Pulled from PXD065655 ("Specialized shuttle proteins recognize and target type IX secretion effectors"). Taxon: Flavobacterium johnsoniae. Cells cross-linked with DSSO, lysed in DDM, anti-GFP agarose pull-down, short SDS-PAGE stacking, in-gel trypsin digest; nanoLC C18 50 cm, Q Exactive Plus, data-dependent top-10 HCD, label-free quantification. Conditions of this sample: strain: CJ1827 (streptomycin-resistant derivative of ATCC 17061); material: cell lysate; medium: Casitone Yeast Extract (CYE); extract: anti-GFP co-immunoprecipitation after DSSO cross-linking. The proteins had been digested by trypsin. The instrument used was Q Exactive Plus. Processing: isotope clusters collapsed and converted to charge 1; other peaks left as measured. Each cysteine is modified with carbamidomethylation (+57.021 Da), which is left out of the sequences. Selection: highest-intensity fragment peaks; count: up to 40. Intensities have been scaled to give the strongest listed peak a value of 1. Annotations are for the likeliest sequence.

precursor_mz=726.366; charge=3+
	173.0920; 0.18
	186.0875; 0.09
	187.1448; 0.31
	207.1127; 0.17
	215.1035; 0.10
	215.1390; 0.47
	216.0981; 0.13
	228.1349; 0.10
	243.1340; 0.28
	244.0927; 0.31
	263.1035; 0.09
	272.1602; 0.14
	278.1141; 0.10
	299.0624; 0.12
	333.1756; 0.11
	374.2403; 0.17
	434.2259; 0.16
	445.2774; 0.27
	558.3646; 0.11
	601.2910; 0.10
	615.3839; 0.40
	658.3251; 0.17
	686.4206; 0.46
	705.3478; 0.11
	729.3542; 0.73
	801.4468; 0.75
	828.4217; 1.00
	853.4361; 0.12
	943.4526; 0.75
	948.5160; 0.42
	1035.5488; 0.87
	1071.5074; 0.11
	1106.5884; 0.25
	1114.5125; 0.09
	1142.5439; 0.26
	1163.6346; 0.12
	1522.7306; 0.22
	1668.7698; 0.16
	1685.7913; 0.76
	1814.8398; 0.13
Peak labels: 186.0875 is NA internal | 215.1035 is VD internal | 216.0981 is TN internal | 228.1349 is NI internal | 244.0927 is DQ internal | 263.1035 is FD internal | 374.2403 is y3 | 445.2774 is y4 | 558.3646 is y5 | 601.2910 is b6 | 615.3839 is y6 | 686.4206 is y7 | 729.3542 is b8 | 801.4468 is y8 | 828.4217 is b9 | 943.4526 is b10 | 948.5160 is y9 | 1035.5488 is y10 | 1071.5074 is b11 | 1106.5884 is y11 | 1142.5439 is b12
Ranked matches:
1. KGTNAEGAVDQASFDAGIANIK: very high
Formula: C92H149N27O34 | Calculated mass: 2176.0760 Da | Explained intensity: 66% | Backbone bonds with an ion: 13 of 21 | Protein's organism: Flavobacterium johnsoniae